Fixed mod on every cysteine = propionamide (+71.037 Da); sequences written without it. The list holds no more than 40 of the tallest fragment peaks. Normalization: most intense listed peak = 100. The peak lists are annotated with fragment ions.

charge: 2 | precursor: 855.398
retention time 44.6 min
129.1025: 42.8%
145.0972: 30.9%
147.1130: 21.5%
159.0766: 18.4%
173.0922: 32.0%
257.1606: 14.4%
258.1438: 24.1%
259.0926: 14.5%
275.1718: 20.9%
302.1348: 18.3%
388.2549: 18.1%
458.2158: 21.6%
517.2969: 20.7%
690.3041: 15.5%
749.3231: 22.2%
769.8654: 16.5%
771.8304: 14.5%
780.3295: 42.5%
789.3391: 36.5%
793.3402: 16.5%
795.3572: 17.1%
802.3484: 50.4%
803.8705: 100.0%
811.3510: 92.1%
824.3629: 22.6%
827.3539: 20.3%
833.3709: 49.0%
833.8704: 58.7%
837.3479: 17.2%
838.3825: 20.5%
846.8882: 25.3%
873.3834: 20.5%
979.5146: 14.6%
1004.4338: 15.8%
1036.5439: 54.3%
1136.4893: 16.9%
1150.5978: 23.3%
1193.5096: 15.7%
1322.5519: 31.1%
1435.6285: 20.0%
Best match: unidentified
Measured neutral mass: 1708.781 Da

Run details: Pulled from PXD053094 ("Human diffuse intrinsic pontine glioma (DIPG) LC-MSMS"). Organism(s): Homo sapiens. Sample details: material: anti-Flag immunoprecipitate from whole-cell lysate; extract: Flag affinity pull-down, SDS-PAGE gel bands. The digest was prepared with trypsin. Spectra were acquired by HCD fragmentation; the instrument was Q Exactive HF.